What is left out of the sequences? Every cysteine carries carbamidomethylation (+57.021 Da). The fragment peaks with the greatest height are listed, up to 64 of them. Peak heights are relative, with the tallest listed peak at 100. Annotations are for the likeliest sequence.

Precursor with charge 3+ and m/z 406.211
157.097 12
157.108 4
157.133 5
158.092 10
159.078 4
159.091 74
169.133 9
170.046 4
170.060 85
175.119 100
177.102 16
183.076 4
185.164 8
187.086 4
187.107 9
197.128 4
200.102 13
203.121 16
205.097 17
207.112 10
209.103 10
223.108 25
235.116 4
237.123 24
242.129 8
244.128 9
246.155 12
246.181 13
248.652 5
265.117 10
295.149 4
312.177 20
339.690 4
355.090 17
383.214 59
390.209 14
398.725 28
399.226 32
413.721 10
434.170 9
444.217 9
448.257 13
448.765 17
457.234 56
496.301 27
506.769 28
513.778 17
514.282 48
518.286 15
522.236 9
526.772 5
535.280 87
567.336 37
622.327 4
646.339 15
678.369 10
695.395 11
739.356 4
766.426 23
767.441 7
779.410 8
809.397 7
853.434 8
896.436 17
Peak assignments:
* 175.119 = y1 +R
* 312.177 = y2 +H
* 383.214 = y3 +A
* 496.301 = y4 +L
* 248.652 = y4^2+
* 567.336 = y5 +A
* 695.395 = y6 +Q
* 766.426 = y7 +A
* 522.236 = b4
* 157.108 = y1-18
* 158.092 = y1-17
* 295.149 = y2-17
* 678.369 = y6-17
* 339.690 = y6-17^2+
* 506.769 = y9-18^2+
* 159.091 = immonium W
Match: WTYAQALAHR
Estimated confidence: 99%
Calculated mass: 1215.6149 Da
Share of listed intensity explained: 35%
Bond coverage: 7 of 9
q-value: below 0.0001
Protein's organism: Ruegeria pomeroyi
Neutral mass: 1215.611 Da

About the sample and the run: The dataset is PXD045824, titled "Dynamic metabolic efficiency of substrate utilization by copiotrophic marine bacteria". Species listed for the study: Alteromonas macleodii and Ruegeria pomeroyi DSS-3. Conditions of this sample: strain: DSS-3; material: cells; medium: acetate. The peptides come from proteins digested with trypsin. Spectra were acquired on Orbitrap Fusion.